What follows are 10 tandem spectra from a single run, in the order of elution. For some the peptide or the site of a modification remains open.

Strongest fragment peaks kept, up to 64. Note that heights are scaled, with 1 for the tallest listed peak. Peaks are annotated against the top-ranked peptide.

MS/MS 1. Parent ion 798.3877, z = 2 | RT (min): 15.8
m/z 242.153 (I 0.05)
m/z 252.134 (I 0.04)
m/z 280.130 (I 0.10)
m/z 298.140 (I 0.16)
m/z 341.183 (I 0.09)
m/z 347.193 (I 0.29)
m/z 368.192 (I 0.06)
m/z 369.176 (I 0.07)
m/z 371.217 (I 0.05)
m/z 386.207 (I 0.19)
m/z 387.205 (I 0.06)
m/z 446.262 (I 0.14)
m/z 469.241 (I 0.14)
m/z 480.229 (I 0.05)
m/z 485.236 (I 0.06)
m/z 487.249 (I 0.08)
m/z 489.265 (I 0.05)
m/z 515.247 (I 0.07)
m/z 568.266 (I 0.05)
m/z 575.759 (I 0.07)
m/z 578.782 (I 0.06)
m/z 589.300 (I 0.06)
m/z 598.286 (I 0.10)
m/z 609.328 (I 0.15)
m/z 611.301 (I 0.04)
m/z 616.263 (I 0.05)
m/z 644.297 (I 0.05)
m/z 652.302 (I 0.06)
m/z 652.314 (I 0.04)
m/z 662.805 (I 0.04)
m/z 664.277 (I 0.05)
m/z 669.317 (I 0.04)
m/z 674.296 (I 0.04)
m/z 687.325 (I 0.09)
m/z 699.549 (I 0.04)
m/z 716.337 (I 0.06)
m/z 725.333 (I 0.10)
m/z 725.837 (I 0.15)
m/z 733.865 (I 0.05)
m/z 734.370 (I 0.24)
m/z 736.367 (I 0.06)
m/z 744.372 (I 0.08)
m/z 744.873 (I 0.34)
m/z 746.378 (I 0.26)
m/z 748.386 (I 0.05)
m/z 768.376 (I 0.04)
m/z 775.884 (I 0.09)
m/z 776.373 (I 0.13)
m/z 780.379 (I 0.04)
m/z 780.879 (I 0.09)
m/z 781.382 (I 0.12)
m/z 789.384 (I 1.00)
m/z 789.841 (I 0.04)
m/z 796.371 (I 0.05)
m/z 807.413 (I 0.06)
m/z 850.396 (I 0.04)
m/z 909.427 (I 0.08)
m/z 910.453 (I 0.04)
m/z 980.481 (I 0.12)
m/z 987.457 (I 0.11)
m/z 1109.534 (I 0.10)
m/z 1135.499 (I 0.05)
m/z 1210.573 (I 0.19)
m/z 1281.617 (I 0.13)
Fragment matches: b2-NH3 = 298.140 | y3 = 347.193 | b3-H2O = 368.192 | b3-NH3 = 369.176 | b3 = 386.207 | y4 = 446.262 | b4-H2O = 469.241 | b4 = 487.249 | b9^2 = 575.759 | b5-H2O = 598.286 | y5 = 609.328 | b11-NH3^2 = 652.302 | b6-H2O = 669.317 | b6 = 687.325 | b12-H2O^2 = 716.337 | b12^2 = 725.333 | b12^2 isotope = 725.837 | y12^2 = 733.865 | y6 = 746.378 | parent-H2O^2 = 789.384 | b7 = 850.396 | y8 = 980.481 | b8 = 987.457 | y9 = 1109.534 | y10 = 1210.573 | y11 = 1281.617
Call: EK[Carbamidomethyl]ATEAYHYVAEK (0.70); something else (0.30)

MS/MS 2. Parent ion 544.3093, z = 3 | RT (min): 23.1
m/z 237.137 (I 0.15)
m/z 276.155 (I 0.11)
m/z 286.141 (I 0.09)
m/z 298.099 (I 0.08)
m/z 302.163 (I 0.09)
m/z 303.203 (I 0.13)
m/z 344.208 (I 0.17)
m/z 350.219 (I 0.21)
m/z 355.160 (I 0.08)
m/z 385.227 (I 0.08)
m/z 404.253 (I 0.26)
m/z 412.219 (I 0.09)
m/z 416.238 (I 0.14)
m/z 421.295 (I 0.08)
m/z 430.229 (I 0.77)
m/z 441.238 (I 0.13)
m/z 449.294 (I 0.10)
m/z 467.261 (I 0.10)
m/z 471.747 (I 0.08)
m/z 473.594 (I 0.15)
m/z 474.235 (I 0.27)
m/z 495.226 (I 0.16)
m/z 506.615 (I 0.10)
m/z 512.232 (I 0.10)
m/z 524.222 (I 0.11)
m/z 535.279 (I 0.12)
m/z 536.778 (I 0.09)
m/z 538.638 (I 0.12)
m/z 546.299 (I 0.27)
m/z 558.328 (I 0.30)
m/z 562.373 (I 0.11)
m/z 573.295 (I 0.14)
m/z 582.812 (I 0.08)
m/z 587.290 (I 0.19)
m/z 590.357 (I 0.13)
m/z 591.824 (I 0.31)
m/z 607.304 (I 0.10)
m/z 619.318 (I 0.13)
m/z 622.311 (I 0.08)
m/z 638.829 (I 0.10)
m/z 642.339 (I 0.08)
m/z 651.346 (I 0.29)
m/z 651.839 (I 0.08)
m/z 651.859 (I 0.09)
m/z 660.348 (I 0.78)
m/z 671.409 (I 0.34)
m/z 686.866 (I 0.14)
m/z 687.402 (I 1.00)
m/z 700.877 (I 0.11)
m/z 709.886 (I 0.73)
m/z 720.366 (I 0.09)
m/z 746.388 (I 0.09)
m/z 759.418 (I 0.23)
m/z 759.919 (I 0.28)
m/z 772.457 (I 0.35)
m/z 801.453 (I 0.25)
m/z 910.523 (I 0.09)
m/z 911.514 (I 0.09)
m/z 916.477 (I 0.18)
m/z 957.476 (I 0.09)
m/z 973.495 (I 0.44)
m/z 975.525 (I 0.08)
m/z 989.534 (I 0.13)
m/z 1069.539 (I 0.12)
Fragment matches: no assignments
Call: not identified

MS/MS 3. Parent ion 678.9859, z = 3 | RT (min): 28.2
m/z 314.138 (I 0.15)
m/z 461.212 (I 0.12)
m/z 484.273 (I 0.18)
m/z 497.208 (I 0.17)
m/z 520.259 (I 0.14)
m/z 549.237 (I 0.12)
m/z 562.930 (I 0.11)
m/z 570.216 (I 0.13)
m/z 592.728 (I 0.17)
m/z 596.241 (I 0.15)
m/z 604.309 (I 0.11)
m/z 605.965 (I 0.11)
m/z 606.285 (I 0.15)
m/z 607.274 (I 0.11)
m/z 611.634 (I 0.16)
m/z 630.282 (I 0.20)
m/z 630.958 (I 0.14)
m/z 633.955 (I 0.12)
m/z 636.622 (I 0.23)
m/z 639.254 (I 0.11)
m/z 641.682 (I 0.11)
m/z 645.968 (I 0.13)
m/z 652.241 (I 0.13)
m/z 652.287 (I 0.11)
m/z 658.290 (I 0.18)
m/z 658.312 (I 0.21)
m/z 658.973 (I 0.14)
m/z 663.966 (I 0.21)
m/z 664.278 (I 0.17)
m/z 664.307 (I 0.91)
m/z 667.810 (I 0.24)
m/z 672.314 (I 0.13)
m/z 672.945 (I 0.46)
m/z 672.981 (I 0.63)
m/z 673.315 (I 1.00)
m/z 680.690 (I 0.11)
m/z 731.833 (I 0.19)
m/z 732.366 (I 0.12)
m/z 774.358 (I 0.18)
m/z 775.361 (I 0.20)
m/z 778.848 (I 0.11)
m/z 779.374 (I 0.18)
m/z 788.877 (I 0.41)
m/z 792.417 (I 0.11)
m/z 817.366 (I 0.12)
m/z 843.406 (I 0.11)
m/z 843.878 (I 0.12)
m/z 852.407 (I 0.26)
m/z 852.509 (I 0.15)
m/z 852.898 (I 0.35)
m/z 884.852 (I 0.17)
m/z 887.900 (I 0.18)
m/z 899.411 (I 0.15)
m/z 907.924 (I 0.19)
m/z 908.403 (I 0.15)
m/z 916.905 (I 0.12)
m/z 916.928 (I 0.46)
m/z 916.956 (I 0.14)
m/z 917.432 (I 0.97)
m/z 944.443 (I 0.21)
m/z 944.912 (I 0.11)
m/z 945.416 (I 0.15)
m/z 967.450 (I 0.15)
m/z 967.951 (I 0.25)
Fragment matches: b3-H2O = 314.138 | y8^2 = 484.273 | y11^2 = 667.810 | parent-H2O^3 = 672.981 | parent-NH3^3 = 673.315 | y12^2 = 731.833 | y13-H2O^2 = 779.374 | y14-H2O^2 = 843.406 | y14^2 = 852.407 | y7 = 852.509 | b15^2 = 887.900 | y15-H2O^2 = 907.924 | y15-NH3^2 = 908.403 | y15^2 = 916.928 | y15^2 isotope = 917.432 | b16^2 = 944.912 | b16^2 isotope = 945.416 | y16^2 = 967.450 | y16^2 isotope = 967.951
Call: TTEQLQAEEDKVNHLNK with a calcium ion in place of two protons (+37.947 Da); the site is not settled (0.90)

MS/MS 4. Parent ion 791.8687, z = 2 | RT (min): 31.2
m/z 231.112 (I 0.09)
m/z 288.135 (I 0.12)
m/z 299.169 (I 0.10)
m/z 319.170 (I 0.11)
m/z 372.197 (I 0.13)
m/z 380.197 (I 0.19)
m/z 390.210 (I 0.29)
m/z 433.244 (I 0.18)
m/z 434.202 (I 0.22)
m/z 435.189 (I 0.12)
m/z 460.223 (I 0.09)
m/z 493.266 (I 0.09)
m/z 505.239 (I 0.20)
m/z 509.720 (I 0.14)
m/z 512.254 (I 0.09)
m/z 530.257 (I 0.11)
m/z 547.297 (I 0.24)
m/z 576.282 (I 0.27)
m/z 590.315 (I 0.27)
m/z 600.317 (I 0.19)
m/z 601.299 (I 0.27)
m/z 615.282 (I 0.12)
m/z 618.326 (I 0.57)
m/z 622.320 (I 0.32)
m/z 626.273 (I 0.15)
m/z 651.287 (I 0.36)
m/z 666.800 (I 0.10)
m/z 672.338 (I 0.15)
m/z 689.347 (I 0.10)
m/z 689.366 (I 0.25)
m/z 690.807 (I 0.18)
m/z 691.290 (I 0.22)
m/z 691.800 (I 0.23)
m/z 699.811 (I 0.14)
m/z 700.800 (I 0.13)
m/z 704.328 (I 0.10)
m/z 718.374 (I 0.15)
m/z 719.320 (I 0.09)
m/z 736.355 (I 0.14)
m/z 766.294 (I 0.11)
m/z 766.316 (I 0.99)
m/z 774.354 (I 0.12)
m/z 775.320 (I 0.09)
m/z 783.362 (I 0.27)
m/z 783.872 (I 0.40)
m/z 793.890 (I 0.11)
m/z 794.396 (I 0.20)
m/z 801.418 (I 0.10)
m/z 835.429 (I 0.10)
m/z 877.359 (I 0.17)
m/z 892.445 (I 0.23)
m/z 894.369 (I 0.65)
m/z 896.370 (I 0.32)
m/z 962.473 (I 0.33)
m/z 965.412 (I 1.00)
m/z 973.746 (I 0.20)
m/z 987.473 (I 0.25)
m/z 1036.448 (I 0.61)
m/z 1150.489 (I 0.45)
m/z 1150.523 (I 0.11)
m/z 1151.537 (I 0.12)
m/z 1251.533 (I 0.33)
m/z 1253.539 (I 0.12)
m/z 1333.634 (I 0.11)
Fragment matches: y3 = 319.170 | y4-H2O = 372.197 | y4 = 390.210 | b4 = 433.244 | int. FTNA = 434.202 | y10-H2O^2 = 509.720 | b5-NH3 = 530.257 | b6-H2O = 600.317 | b6-NH3 = 601.299 | b6 = 618.326 | y12^2 = 626.273 | y6 = 651.287 | b7-NH3 = 672.338 | b7 = 689.366 | y13-H2O^2 = 690.807 | y13-NH3^2 = 691.290 | y13^2 = 699.811 | y7 = 766.316 | parent-NH3^2 = 783.362 | y8 = 894.369 | y9 = 965.412 | y10 = 1036.448 | y11 = 1150.489 | y12 = 1251.533
Call: AIFTNAAQN[Deamidated]C[Carbamidomethyl]TAGSR (0.99)
Formula: C64H103N21O24S | Calculated mass: 1581.7206 Da | Backbone bonds with an ion: 10 of 14

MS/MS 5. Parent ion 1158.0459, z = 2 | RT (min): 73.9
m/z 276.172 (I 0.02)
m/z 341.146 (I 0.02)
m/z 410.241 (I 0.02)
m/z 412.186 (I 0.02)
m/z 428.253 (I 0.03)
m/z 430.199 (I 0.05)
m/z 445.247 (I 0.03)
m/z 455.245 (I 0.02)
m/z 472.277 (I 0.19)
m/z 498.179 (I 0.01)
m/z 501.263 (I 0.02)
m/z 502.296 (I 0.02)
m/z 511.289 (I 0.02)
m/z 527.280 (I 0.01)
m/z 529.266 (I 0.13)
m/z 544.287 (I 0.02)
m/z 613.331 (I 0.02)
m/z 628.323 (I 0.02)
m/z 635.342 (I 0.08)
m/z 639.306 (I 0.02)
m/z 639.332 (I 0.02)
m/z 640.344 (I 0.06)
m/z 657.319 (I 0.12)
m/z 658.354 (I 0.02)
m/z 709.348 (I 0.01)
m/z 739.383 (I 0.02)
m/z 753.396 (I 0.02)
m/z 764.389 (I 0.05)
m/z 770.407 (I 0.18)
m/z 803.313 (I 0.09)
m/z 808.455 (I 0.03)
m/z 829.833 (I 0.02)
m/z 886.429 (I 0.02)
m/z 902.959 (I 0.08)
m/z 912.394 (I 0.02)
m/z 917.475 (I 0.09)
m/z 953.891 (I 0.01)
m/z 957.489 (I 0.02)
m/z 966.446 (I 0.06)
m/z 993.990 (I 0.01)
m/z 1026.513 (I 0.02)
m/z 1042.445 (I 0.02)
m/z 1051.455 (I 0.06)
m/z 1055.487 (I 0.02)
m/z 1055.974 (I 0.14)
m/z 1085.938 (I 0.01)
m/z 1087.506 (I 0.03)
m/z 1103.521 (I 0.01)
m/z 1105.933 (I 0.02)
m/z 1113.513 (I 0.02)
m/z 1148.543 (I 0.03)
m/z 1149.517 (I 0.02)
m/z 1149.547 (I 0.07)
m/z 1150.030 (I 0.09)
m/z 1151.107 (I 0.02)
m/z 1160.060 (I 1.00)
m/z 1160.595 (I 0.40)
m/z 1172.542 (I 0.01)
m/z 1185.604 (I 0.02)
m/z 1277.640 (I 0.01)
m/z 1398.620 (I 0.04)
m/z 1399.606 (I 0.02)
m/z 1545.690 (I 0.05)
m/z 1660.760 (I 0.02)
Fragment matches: b4-H2O = 341.146 | b5-H2O = 412.186 | b5 = 430.199 | y4 = 472.277 | b6 = 529.266 | y5 = 635.342 | b7-H2O = 639.306 | b7 = 657.319 | y6 = 764.389 | b8 = 770.407 | b9 = 917.475 | y8 = 966.446 | y9 = 1113.513 | y13 = 1398.620 | y14 = 1545.690
Call: AATDAVQIFGGNGFN[Deamidated]SEYPVEK (0.85); something else (0.15)
Formula: C103H151N25O36 | Calculated mass: 2314.0754 Da | Backbone bonds with an ion: 10 of 21

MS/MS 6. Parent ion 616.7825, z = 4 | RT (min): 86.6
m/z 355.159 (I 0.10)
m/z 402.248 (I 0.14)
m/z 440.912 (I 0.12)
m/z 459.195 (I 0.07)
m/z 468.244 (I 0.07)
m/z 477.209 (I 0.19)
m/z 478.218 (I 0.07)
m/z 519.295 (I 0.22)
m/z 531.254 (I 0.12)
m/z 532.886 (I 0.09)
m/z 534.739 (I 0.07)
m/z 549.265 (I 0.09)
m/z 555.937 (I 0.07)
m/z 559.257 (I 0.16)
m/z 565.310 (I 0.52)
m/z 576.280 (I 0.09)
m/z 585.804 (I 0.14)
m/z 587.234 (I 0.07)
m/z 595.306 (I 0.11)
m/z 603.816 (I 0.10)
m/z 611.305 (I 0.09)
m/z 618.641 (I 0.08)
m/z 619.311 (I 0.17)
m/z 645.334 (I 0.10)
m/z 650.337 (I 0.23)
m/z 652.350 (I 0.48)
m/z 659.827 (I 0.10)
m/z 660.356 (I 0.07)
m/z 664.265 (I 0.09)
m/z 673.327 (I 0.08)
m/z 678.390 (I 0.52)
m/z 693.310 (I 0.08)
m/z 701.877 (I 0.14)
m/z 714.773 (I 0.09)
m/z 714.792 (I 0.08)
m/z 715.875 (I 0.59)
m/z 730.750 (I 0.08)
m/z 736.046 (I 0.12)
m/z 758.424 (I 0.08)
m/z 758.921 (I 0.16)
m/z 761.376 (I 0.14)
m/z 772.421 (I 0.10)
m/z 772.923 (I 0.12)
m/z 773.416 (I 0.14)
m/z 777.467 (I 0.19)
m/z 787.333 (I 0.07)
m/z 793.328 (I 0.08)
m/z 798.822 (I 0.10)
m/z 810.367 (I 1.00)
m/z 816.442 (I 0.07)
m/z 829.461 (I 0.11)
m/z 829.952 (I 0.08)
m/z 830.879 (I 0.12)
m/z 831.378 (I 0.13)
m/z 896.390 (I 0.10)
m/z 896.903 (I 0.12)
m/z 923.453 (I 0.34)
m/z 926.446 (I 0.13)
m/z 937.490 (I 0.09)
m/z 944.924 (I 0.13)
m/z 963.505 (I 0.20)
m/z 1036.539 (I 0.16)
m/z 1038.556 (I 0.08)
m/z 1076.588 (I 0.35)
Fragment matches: y4 = 402.248 | b4-H2O = 459.195 | b4 = 477.209 | b5-NH3 = 559.257 | y5 = 565.310 | b5 = 576.280 | a6 = 645.334 | b6 = 673.327 | y6 = 678.390 | y7 = 777.467 | y15^2 = 896.390 | y8 = 937.490 | y16^2 = 944.924
Call: QGQYVPM[Oxidation]AIEEQVC[Carbamidomethyl]VIYAGVR plus a calcium ion in place of two protons (+37.947 Da), site not determined (0.35); something else (0.65)

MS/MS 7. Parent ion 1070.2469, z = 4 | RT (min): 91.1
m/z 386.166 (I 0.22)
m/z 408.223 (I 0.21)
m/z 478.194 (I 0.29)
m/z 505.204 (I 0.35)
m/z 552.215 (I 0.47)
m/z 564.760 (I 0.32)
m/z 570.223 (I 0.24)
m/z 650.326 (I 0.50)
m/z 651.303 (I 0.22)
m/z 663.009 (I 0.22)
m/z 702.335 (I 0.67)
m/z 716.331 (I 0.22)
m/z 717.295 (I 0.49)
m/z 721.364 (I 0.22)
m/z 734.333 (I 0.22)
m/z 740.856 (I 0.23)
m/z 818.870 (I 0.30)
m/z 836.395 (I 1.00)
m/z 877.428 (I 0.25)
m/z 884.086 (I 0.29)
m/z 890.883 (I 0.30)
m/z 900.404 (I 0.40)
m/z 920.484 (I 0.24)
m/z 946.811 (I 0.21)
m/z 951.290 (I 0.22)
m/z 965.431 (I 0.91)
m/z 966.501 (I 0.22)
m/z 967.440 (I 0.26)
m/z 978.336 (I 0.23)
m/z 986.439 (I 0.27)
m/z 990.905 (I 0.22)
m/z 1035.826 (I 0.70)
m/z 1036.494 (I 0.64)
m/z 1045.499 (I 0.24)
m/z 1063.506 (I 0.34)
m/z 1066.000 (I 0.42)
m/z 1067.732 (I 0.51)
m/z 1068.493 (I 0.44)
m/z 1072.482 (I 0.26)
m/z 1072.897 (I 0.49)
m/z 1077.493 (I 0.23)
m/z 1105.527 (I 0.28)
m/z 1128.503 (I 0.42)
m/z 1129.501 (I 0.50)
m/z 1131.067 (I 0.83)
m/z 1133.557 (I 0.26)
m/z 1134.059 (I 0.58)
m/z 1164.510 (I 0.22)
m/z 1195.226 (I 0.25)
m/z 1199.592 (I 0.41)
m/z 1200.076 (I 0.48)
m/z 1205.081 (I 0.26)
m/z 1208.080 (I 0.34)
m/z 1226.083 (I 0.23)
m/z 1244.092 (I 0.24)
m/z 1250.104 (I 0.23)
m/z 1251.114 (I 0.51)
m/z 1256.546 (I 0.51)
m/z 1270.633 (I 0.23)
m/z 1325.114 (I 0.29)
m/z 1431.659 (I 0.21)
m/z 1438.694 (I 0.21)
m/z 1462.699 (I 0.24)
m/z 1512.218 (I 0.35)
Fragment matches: y3 = 408.223 | y9^2 = 564.760 | y5 = 650.326 | y6 = 721.364 | y7 = 836.395 | y8 = 965.431 | parent-NH3^4 = 1066.000 | y9 = 1128.503 | y9 isotope = 1129.501 | b21^2 = 1134.059 | b22^2 = 1199.592 | b23^2 = 1250.104 | y10 = 1256.546
Call: VRSFIQAAHDEAAGYATN[Deamidated]HIIMTFGGDFQYEDANQNFK (0.50); VRSFIQ[Deamidated]AAHDEAAGYATNHIIMTFGGDFQYEDANQNFK (0.15); VR[Deamidated]SFIQAAHDEAAGYATNHIIMTFGGDFQYEDANQNFK (0.10); something else (0.25)
Positional isomers that this scan does not fully resolve.

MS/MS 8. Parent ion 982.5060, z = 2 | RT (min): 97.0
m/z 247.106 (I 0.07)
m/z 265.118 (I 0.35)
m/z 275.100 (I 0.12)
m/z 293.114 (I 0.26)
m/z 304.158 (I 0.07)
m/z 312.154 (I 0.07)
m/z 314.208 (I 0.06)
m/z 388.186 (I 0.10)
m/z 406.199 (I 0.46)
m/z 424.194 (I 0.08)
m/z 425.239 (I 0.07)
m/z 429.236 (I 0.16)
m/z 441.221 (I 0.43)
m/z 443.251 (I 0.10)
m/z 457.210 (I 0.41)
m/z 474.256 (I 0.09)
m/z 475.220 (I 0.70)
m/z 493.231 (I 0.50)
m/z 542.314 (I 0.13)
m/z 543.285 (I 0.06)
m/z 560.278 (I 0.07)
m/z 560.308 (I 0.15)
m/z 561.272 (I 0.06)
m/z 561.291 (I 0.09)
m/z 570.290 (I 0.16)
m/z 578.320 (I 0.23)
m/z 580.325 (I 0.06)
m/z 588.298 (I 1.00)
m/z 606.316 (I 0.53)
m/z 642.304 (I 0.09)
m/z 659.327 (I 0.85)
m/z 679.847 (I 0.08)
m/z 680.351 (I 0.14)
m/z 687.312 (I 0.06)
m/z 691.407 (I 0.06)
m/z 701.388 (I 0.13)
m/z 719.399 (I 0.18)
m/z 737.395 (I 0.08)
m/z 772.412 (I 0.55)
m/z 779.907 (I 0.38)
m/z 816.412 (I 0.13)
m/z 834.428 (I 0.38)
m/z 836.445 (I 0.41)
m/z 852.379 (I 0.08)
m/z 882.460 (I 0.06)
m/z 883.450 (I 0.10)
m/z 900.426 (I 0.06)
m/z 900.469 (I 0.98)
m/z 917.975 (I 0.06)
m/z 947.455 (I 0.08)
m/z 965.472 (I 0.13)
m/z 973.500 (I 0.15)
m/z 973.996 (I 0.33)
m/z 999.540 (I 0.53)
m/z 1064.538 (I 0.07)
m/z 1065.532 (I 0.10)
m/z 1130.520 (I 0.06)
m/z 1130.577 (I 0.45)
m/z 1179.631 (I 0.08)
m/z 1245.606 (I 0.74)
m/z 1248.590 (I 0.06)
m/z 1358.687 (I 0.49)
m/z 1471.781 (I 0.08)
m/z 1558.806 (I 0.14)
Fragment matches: no assignments
Call: unknown

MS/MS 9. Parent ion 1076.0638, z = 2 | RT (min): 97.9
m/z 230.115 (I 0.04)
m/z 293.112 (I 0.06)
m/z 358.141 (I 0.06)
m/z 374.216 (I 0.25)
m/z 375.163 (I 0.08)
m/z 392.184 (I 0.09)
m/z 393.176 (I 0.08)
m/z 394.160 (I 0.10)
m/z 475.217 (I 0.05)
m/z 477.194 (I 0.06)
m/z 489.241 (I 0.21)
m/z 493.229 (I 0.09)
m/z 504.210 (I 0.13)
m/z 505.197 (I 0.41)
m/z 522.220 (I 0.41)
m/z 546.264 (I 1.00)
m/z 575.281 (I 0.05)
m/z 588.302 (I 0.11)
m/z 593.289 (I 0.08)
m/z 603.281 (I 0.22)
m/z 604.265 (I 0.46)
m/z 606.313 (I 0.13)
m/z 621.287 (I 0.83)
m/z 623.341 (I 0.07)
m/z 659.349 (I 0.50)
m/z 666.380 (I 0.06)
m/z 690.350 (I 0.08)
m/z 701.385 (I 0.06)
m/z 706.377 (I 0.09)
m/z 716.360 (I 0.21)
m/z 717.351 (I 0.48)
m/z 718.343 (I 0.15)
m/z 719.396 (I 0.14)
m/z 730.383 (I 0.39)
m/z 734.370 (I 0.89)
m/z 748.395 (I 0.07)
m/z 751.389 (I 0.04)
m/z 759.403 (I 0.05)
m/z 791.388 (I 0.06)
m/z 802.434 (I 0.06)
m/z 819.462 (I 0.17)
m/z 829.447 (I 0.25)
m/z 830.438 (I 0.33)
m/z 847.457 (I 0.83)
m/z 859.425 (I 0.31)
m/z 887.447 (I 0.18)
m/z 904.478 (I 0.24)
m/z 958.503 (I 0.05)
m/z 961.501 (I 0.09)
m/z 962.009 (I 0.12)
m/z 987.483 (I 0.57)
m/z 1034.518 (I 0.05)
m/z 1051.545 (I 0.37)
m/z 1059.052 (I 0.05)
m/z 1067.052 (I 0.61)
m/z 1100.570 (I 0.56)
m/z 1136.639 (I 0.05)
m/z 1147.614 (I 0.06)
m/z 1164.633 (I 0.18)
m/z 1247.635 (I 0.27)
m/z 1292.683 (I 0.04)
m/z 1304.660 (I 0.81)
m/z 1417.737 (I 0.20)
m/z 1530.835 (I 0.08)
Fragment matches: no assignments
Call: no confident match

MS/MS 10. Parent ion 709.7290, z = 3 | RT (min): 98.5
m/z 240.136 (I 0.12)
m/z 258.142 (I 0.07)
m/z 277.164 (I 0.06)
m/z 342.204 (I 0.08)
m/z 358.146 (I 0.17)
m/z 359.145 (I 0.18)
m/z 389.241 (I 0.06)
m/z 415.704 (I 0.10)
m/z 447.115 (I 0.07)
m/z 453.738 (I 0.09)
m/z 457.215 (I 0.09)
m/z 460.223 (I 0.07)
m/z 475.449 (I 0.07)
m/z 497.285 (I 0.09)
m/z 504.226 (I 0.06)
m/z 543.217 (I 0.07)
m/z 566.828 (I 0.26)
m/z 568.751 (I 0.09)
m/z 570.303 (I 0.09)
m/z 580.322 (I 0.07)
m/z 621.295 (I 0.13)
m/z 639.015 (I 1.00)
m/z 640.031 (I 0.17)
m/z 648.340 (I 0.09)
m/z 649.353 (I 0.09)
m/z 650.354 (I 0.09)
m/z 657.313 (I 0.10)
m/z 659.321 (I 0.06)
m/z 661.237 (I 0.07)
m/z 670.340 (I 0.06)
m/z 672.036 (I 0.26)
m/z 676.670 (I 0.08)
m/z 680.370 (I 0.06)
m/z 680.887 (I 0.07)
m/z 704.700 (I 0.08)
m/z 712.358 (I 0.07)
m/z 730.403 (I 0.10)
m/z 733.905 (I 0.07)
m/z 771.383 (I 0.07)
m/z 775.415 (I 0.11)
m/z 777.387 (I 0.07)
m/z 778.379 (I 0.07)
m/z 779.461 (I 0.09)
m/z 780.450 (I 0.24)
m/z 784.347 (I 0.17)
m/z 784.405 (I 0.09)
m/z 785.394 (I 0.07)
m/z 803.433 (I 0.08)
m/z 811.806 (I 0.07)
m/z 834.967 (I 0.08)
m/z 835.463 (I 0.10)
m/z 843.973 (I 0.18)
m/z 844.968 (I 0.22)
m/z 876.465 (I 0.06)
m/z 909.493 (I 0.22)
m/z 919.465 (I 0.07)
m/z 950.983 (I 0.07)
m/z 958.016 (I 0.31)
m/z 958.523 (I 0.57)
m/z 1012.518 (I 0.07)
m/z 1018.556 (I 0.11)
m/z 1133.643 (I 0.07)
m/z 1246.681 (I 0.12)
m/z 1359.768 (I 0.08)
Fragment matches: y2-H2O = 258.142 | int. LDL = 342.204 | int. PME = 358.146 | y3 = 389.241 | int. VPME = 457.215 | b5 = 570.303 | y16^3 = 639.015 | y17^3 = 672.036 | y11^2 = 680.370 | y6 = 777.387 | y13^2 = 779.461 | y14-H2O^2 = 834.967 | y14-NH3^2 = 835.463 | y14^2 = 843.973 | y15^2 = 909.493 | y16^2 = 958.016 | y16^2 isotope = 958.523 | y8 = 1018.556 | y10 = 1246.681 | y11 = 1359.768
Call: LVPMEVVLDLLKE[Methyl]NMLEK (0.35); LVPMEVVLDLLKENMLE[Methyl]K (0.30); something else (0.35)
Positional isomers that this scan does not fully resolve.

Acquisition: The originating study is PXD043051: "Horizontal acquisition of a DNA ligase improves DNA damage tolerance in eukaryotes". Source organism: Adineta vaga. Sample details: material: whole animal soluble protein extract. Proteins were subjected to digestion with trypsin. The measurements were made on timsTOF Pro.